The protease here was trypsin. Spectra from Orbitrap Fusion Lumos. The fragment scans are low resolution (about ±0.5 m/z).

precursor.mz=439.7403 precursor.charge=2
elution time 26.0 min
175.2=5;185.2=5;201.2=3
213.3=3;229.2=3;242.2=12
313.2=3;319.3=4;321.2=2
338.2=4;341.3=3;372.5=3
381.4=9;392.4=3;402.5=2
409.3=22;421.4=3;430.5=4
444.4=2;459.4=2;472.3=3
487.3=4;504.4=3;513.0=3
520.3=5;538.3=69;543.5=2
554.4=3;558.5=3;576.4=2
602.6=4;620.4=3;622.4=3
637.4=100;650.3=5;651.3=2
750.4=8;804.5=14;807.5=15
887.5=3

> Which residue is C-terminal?
It is arginine (R).

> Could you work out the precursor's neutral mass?
It comes to 877.466 Da, via (m/z − 1.00728) × 2.

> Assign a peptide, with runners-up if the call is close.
{"AGIVEAYR": "confident, 99%"}

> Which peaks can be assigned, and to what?
y1 175.2
y2 338.2
y3 409.3
y4 538.3
y5 637.4
y5^2+ 319.3
y6 750.4
y7 807.5
b3 242.2
b4 341.3
y2-NH3 321.2
y4-H2O 520.3
y5-NH3 620.4
a4 313.2